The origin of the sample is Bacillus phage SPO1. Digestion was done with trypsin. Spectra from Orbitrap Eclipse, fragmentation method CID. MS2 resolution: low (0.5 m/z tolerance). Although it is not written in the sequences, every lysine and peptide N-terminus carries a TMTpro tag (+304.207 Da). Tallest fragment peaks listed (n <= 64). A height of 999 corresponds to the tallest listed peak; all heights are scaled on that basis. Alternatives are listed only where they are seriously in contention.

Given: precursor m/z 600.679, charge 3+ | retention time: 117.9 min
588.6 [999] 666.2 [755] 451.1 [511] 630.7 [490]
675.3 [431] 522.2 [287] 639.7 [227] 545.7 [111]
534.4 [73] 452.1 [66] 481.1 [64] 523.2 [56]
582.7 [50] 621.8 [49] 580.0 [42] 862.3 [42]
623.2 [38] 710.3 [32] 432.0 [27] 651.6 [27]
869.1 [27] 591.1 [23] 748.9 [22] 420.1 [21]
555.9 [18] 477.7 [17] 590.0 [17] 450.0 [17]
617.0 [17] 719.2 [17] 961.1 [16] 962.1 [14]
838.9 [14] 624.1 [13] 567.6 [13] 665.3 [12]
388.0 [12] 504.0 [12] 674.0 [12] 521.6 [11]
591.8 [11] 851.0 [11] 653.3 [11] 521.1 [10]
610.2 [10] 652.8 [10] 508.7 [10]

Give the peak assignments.
y5++ (420.1); y1 (451.1); y1 isotope (452.1); b6++ (481.1); y2 (522.2); y2 isotope (523.2); b7++ (545.7); y3 (623.2); y3 isotope (624.1); b9-H2O++ (630.7); b10-H2O++ (666.2); b10++ (675.3); y4 (710.3); b5 (862.3)

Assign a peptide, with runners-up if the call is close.
1) TVDEIVESTAK	99%